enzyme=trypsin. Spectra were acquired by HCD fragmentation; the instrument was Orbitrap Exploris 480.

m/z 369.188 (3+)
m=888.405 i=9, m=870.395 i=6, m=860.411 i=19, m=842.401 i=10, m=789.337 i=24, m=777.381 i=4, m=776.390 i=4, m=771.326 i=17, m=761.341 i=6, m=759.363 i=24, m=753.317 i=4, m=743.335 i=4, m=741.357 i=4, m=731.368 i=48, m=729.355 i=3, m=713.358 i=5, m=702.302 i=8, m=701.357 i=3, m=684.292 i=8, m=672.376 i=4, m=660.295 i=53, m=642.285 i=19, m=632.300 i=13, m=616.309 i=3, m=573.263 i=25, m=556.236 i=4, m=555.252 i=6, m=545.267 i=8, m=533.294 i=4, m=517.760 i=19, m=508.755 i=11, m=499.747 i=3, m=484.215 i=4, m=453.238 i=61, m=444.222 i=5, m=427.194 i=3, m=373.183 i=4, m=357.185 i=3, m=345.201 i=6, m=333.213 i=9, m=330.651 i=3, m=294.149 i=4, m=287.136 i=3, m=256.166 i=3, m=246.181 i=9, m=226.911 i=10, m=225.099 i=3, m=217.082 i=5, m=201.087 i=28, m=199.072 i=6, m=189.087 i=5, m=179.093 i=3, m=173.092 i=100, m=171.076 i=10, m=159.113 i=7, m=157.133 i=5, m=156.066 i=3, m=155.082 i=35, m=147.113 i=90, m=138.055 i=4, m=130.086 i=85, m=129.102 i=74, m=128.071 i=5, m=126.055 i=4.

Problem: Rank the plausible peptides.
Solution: AESERAESVK
Confidence in the match: near certain, 99%

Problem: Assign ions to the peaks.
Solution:
147.113	y1
246.181	y2
333.213	y3
533.294	y5
345.201	y6(2+)
453.238	y8(2+)
517.760	y9(2+)
201.087	b2
573.263	b5
287.136	b5(2+)
129.102	y1-H2O
130.086	y1-NH3
508.755	y9-H2O(2+)
555.252	b5-H2O
556.236	b5-NH3
173.092	a2
545.267	a5
189.087	int ES-CO
199.072	int ES-H2O
217.082	int ES
373.183	int SER
444.222	int SERA